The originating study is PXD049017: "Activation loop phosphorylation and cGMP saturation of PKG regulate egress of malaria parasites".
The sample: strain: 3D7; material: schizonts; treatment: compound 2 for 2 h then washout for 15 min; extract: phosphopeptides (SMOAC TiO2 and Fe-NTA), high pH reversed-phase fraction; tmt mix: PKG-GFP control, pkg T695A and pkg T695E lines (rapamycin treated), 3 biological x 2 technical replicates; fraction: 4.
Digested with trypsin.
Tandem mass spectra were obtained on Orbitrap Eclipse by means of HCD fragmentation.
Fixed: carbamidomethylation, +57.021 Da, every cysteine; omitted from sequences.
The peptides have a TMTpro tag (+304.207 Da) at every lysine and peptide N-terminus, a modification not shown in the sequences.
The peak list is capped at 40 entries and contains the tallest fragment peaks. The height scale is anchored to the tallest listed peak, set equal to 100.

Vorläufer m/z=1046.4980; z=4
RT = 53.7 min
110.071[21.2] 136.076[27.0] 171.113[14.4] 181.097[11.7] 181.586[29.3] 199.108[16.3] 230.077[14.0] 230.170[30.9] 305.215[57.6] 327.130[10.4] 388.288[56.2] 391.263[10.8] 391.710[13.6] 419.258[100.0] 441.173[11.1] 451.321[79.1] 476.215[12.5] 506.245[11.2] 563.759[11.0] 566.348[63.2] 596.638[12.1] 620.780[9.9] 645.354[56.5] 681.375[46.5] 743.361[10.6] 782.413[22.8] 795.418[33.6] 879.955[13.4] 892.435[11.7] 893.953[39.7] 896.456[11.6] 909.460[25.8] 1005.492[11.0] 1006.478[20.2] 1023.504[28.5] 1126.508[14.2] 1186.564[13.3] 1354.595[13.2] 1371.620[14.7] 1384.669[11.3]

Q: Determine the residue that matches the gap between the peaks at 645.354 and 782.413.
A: Gap 137.059: histidine (H), residue mass 137.059.

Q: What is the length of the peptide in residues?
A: Number of residues: 28.

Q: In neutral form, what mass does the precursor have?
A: 4181.963 Da, where the mass equals 4 times (m/z − 1.00728).

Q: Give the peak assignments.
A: 419.258 (b1), 451.321 (y1), 566.348 (y2), 305.215 (intact tag), 645.354 (b3), 681.375 (y3), 893.953 (b10²⁺), 795.418 (y4), 1023.504 (y6), 136.076 (imm(Y)), 909.460 (y5), 782.413 (b4), 110.071 (imm(H)), 1006.478 (y6-NH3), 199.108 (int(PT)), 171.113 (int(PT-CO)), 1126.508 (b7), 230.077 (int(ND)), 391.710 (b4²⁺), 1186.564 (y7), 1354.595 (b9), 476.215 (int(PTYN)), 181.097 (int(PT-H2O)), 892.435 (y5-NH3), 896.456 (b5), 1384.669 (y9), 506.245 (b6²⁺), 441.173 (int(PNDN)), 1005.492 (y6-H2O), 563.759 (b7²⁺), 391.263 (a1), 327.130 (int(PND)), 620.780 (b8²⁺)

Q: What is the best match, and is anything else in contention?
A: NPEHNDDNNKPNDNLTNDEPTYNNNDDK
How sure: firm
Next best: none in contention

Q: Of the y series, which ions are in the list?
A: y1, y2, y3, y4, y5, y6, y7 and y9.

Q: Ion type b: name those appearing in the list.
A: b1, b3, b4, b5, b6, b7, b8, b9 and b10.